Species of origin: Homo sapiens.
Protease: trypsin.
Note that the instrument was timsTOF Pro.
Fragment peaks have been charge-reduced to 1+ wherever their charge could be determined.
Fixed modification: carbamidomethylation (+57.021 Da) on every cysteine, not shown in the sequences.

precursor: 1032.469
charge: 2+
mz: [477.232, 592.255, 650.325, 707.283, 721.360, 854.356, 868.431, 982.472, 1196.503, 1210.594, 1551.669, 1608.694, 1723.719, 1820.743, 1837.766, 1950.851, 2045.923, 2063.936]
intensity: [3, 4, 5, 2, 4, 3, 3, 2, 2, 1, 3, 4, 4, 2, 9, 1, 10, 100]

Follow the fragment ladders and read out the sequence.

Converting the precursor at m/z 1032.469 (2+) to neutral mass gives 2062.923 Da.

Series: y; read from: C-terminus; start: water plus a proton (19.018):
y(n) 477.232: +458.214 = residues not identified by this step
y(n) 592.255: +115.023 = D
y(n) 707.283: +115.028 = D
y(n) 854.356: +147.073 = F
y(n) 1196.503: +342.147 = residues not identified by this step
y(n) 1551.669: +355.166 = residues not identified by this step
y(n) 1608.694: +57.025 = G
y(n) 1723.719: +115.025 = a mass that would fit D
y(n) 1837.766: +114.047 = N
y(n) 1950.851: +113.085 = L/I
Last y -> MH+ (whole peptide): 113.08 = L/I

The b series is read from the N-terminus and starts from a proton (1.007):
b(n) 650.325: +649.318 = residues not identified by this step
b(n) 721.360: +71.035 = A
b(n) 868.431: +147.071 = F
b(n) 982.472: +114.041 = N
b(n) 1210.594: +228.122 = a gap that may be D + L/I, or E + V (this step gives no order)

Between the cleavages of b 650.325 and y 1551.669, by the precursor mass: 137.06 = H

That gives LLN[115.025]GHAFN[228.122]FDD[458.214]; these steps do not settle the rest. Leu and Ile weigh the same, so both are written L.

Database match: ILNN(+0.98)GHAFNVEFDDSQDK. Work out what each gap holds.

Gap 115.025 -> N(+0.98) (115.027)
Gap 228.122 -> VE (228.111)
Gap 458.214 -> SQDK (458.213)
Calculated mass 2062.923 Da; observed 2062.923 Da.

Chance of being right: 0.98
Ion assignments: 2063.936 [prec] | 1837.766 [y16] | 650.325 [b6] | 721.360 [b7] | 1723.719 [y15] | 1608.694 [y14] | 592.255 [y5] | 477.232 [y4] | 854.356 [y7] | 868.431 [b8] | 1551.669 [y13] | 707.283 [y6] | 1196.503 [y10] | 982.472 [b9] | 1820.743 [y16-NH3] | 1950.851 [y17] | 1210.594 [b11]